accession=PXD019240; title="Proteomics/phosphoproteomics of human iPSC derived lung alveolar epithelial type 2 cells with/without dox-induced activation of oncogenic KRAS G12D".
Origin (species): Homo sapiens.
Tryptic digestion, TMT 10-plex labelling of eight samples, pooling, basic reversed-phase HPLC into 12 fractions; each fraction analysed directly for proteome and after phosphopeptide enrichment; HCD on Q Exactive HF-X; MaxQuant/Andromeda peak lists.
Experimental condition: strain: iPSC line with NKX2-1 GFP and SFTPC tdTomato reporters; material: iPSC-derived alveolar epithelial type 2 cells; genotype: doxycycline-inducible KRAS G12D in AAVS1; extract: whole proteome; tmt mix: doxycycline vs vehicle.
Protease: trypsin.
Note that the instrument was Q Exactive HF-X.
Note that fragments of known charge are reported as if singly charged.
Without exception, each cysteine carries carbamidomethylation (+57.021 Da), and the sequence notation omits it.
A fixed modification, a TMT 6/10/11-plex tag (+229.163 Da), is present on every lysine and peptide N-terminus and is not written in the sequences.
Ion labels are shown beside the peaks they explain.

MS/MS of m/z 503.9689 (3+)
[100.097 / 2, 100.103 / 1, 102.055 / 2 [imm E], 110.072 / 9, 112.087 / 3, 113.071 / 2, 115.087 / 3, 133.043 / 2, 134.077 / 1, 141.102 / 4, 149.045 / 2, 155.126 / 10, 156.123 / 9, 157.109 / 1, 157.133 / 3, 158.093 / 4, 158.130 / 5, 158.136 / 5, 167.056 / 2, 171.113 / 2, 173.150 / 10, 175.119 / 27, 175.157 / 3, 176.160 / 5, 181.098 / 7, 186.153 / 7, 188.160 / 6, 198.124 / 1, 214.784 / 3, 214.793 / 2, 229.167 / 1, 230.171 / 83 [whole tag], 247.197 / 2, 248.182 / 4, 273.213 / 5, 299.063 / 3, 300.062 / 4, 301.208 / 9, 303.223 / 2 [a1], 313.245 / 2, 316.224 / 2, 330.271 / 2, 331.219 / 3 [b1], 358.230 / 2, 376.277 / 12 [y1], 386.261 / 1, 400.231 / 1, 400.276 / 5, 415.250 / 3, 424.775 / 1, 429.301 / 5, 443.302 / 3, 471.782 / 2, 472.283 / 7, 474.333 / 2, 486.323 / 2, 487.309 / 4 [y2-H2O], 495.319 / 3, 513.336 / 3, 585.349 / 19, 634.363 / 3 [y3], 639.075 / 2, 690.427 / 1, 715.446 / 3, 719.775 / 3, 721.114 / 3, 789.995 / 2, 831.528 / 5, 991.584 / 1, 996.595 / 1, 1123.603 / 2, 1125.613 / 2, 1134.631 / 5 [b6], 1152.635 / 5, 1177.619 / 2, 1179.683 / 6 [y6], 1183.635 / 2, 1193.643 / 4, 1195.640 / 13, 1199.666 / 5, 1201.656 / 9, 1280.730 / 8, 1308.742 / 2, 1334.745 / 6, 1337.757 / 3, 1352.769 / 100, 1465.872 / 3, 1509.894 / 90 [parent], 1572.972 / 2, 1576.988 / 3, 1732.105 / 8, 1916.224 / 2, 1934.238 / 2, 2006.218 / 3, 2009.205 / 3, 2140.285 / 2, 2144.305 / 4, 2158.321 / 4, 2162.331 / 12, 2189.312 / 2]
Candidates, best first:
1. TGMKEEK | 70%
Measured neutral mass: 1508.885 Da